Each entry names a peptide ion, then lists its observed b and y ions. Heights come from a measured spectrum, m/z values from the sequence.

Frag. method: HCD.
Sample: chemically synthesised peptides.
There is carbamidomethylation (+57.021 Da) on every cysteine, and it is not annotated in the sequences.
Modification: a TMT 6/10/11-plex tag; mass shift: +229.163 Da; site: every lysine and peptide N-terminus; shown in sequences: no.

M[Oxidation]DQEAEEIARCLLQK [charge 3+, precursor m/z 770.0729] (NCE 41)
376.276 = 100 = y1
504.334 = 66 = y2
617.418 = 46 = y3
890.533 = 28 = y5
615.881 = 27 = y8^2+
908.993 = 27 = y13^2+
780.443 = 23 = y11^2+
730.502 = 22 = y4
680.403 = 20 = y9^2+
966.507 = 14 = y14^2+
559.339 = 11 = y7^2+
1078.456 = 9 = b7
1932.006 = 8 = y14
1932.936 = 8 = b14
744.924 = 7 = y10^2+
820.371 = 7 = b5
844.964 = 7 = y12^2+
492.233 = 6 = b2
949.413 = 6 = b6
377.206 = 4 = b1
523.821 = 4 = y6^2+
1117.671 = 3 = y7
620.291 = 2 = b3
1488.841 = 2 = y10

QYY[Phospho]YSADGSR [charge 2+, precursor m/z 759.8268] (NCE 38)
319.172 = 100 = y3
358.229 = 31 = b1
175.119 = 30 = y1
521.292 = 15 = b2
764.322 = 11 = b3
1200.481 = 8 = b7
434.199 = 6 = y4
927.385 = 6 = b4
1161.425 = 5 = y9
505.237 = 4 = y5
1344.535 = 4 = b9
262.151 = 3 = y2
592.269 = 3 = y6
755.332 = 3 = y7
998.362 = 3 = y8
1014.417 = 3 = b5
1085.454 = 2 = b6

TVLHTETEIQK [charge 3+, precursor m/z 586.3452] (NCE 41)
543.370 = 100 = b3
430.286 = 52 = b2
504.334 = 38 = y2
376.276 = 34 = y1
340.718 = 27 = b4^2+
617.418 = 20 = y3
391.242 = 19 = b5^2+
331.218 = 15 = b1
847.509 = 12 = y5
680.429 = 10 = b4
746.461 = 10 = y4
455.763 = 9 = b6^2+
976.551 = 5 = y6
488.779 = 4 = y6^2+
506.287 = 3 = b7^2+
1077.599 = 3 = y7
570.809 = 2 = b8^2+
781.477 = 2 = b5
910.520 = 1 = b6

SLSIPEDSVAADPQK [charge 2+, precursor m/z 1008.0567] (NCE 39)
601.387 = 100 = y3
517.318 = 83 = b3
376.276 = 35 = y1
317.202 = 26 = b1
430.286 = 26 = b2
630.402 = 22 = b4
504.334 = 6 = y2
716.414 = 4 = y4
971.525 = 4 = b7
858.488 = 3 = y6
787.451 = 2 = y5
1044.589 = 2 = y8
1385.711 = 2 = y11
856.498 = 1 = b6
1058.557 = 1 = b8
1414.726 = 1 = b12

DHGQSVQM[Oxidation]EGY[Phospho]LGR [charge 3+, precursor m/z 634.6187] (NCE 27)
629.290 = 100 = b9^2+
377.688 = 42 = b5^2+
491.251 = 36 = b7^2+
645.276 = 33 = y5
334.172 = 25 = b4^2+
525.210 = 24 = y8^2+
853.437 = 21 = b6
564.769 = 19 = b8^2+
921.354 = 19 = y7
774.318 = 18 = y6
427.222 = 17 = b6^2+
175.119 = 15 = y1
754.368 = 15 = b5
667.336 = 11 = b4
461.180 = 10 = y7^2+
588.254 = 8 = y4
345.224 = 7 = y3
482.256 = 7 = b2
232.140 = 6 = y2

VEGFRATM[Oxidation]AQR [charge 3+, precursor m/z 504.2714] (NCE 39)
175.119 = 100 = y1
515.303 = 62 = b3
495.782 = 55 = b7^2+
458.281 = 48 = b2
409.740 = 44 = b5^2+
374.215 = 35 = y3
329.239 = 28 = b1
662.371 = 25 = b4
569.300 = 16 = b8^2+
668.848 = 11 = b10^2+
303.178 = 10 = y2
527.267 = 10 = y9^2+
693.335 = 8 = y6
445.258 = 7 = b6^2+
521.250 = 7 = y4
622.298 = 7 = y5
604.818 = 6 = b9^2+
311.652 = 3 = y5^2+

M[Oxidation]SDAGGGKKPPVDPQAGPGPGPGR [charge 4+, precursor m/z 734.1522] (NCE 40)
990.512 = 100 = y11
694.363 = 16 = y8
765.400 = 15 = y9
637.342 = 10 = y7
648.699 = 9 = b13^3+
483.267 = 8 = y5
540.289 = 6 = y6
893.459 = 5 = y10
1398.712 = 5 = y15
175.119 = 4 = y1
1105.538 = 4 = y12
329.193 = 3 = y3
242.137 = 2 = y5^2+
319.174 = 2 = y7^2+
386.215 = 2 = y4
495.759 = 2 = y11^2+
512.632 = 2 = b9^3+
579.265 = 2 = b3
699.860 = 2 = y15^2+
768.445 = 2 = b9^2+
785.781 = 2 = y21^3+
1301.660 = 2 = y14
377.206 = 1 = b1
610.357 = 1 = b12^3+
824.124 = 1 = y22^3+
1279.198 = 1 = y23^2+

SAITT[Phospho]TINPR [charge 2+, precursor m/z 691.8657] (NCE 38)
272.172 = 100 = y2
175.119 = 91 = y1
501.323 = 83 = b3
388.239 = 80 = b2
317.202 = 58 = b1
600.346 = 49 = y5
386.215 = 32 = y3
602.371 = 24 = b4
499.299 = 14 = y4